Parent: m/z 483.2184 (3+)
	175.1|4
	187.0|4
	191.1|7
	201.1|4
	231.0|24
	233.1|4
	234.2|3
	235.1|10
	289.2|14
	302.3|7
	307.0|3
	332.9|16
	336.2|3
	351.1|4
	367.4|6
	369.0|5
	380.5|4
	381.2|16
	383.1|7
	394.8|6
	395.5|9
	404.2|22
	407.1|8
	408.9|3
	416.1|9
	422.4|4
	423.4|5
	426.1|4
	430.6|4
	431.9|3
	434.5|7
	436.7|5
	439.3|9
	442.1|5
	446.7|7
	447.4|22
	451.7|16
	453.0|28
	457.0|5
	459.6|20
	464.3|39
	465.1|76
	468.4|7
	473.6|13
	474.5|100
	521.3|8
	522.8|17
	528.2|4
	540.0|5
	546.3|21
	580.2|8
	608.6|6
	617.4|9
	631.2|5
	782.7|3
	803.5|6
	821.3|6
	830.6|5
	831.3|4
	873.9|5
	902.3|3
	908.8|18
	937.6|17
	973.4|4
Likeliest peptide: GEDSSAAAAAAAADGGR (99%)
Mods: none | Formula: C55H90N20O26 | Monoisotopic mass: 1446.6335 Da | Intensity explained: 18% | Bond coverage: 9 of 16 | Protein match: Major ampullate spidroin 3B variant 3 (MaSp3B3, A0A8X6WIM3) | Residues the ladder does not order: G1-E2, S4-A7
Fragment ions: y1 at 175.1 | y3 at 289.2 | y4 at 404.2 | y6 at 546.3 | y7 at 617.4 | y10 at 830.6 | b2 at 187.0 | b3 at 302.3 | b10 at 831.3 | b11 at 902.3 | b12 at 973.4 | b13++ at 522.8 | y13-H2O++ at 521.3 | y10++ or b10++ at 416.1

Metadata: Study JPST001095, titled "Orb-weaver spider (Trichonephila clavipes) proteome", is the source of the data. The analysed material came from Trichonephila clavipes. Sample details: material: dragline silk. Enzyme: trypsin. Instrument | LTQ Orbitrap. Expect fragment mass errors of up to 0.5 m/z.